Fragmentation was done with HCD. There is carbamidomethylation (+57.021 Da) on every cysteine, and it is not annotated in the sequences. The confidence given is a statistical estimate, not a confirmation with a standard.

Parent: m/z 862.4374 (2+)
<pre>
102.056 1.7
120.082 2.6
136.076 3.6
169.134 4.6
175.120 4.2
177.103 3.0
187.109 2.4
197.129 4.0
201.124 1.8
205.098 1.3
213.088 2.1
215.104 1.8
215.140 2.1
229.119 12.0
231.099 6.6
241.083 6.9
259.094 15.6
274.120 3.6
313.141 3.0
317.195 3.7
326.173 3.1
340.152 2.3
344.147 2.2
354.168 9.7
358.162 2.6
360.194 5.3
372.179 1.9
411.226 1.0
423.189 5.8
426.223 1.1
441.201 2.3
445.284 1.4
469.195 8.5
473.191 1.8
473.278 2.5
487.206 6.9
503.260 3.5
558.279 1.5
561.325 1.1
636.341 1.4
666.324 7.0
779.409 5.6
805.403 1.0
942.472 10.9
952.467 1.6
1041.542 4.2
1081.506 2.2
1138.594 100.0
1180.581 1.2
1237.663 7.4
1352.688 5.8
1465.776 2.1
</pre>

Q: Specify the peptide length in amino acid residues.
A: Its length is 15 residues.

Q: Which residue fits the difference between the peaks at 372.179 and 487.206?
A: For a gap of 115.027, the match is aspartate (D), with residue mass 115.027.

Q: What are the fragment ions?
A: 175.120 = y_1 +R, 317.195 = y_3 +AA, 503.260 = y_5 +GE, 666.324 = y_6 +Y, 779.409 = y_7 +L, 942.472 = y_8 +Y, 1041.542 = y_9 +V, 1138.594 = y_10 +P, 1237.663 = y_11 +V, 1352.688 = y_12 +D, 1465.776 = y_13 +L, 259.094 = b_2 +EE, 372.179 = b_3 +L, 487.206 = b_4 +D, 241.083 = b_2-18, 354.168 = b_3-18, 469.195 = b_4-18, 102.056 = a_1, 231.099 = a_2, 169.134 = VP-28 internal, 187.109 = DV-28 internal, 197.129 = VP internal, 201.124 = LD-28 internal, 215.104 = DV internal, 229.119 = LD internal, 340.152 = ELD-18 internal, 358.162 = ELD internal, 360.194 = PVY internal, 411.226 = DVPV internal, 473.278 = PVYL internal, 636.341 = PVYLY internal, 136.076 = Imm-Y

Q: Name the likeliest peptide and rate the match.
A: EELDVPVYLYGEAAR (99%)

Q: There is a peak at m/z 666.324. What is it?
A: That's y_6 at m/z 666.324, in other words the last 6 residues (YGEAAR), charge 1+.

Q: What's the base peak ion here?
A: The annotation at m/z 1138.594 is y_10, which stands for the last 10 residues (PVYLYGEAAR), charge 1+.

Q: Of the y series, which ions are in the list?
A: y1, y3, y5, y6, y7, y8, y9, y10, y11, y12 and y13.